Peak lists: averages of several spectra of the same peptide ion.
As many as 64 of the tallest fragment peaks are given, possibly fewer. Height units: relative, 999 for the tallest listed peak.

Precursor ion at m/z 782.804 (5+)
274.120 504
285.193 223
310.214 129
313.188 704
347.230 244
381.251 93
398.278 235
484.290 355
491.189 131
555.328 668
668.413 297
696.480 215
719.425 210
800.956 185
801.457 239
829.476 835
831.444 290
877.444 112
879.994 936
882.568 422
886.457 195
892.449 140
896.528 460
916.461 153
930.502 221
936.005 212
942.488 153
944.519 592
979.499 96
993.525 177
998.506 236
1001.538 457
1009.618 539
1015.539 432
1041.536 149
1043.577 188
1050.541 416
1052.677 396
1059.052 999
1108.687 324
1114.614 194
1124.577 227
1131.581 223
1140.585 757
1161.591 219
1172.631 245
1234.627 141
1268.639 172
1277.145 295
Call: AGIALN(deam)DN(deam)FVKLVSWYDNETGYSNKVLDLIAHISK
Confidence in the match: 99%
Could also be: none
PTMs: deamidation on N6 and deamidation on N8
Explained intensity: 68%
Bonds covered: 17 of 34
Source protein: Glyceraldehyde-3-phosphate dehydrogenase A (gapA, P0A9B2)
Position in protein: 297-331
Peak assignments: 1059.052 = y19²⁺, 879.994 = y16²⁺, 829.476 = y15²⁺, 1140.585 = y20²⁺, 313.188 = b4, 555.328 = y5, 944.519 = y17²⁺, 1009.618 = y9, 274.120 = int(SW), 896.528 = y8, 1001.538 = y18²⁺, 1050.541 = y19-NH3²⁺, 484.290 = y4, 1108.687 = y10, 668.413 = y6, 1277.145 = y22²⁺, 347.230 = y3, 801.457 = y14²⁺ iso1, 285.193 = a4, 1131.581 = y20-H2O²⁺, 936.005 = y17-NH3²⁺, 719.425 = y13²⁺, 800.956 = y14²⁺, 1268.639 = y22-NH3²⁺

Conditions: Biological source: Escherichia coli. The fragmentation method was HCD.